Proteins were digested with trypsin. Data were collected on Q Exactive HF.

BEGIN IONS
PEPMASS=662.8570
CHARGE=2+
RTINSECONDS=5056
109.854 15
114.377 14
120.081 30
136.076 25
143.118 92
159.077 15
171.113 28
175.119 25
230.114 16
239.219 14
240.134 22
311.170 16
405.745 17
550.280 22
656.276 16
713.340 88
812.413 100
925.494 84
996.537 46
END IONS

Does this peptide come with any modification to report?
Nope.

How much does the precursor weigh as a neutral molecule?
1323.699 Da. Working: subtract the proton mass 1.00728 from the m/z, then multiply by 2.

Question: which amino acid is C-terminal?
Arginine, i.e. R.

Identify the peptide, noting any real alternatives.
GISAALVYPFMR, confident, 99%

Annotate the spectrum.
y1 at 175.12 | y4 at 550.28 | y5 at 713.34 | y6 at 812.41 | y7 at 925.49 | y8 at 996.54 | b2 at 171.11 | b3-H2O at 240.13 | b4-H2O at 311.17 | a2 at 143.12 | internal SA at 159.08 | internal SAA at 230.11 | immonium F at 120.08 | immonium Y at 136.08

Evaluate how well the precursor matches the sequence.
Error in ppm: -1.1 (calculated m/z 662.8577).

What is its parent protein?
DENN domain-containing protein 2B (Dennd2b, Q924W7), residues 817 to 828.

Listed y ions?
y1, y4, y5, y6, y7 and y8.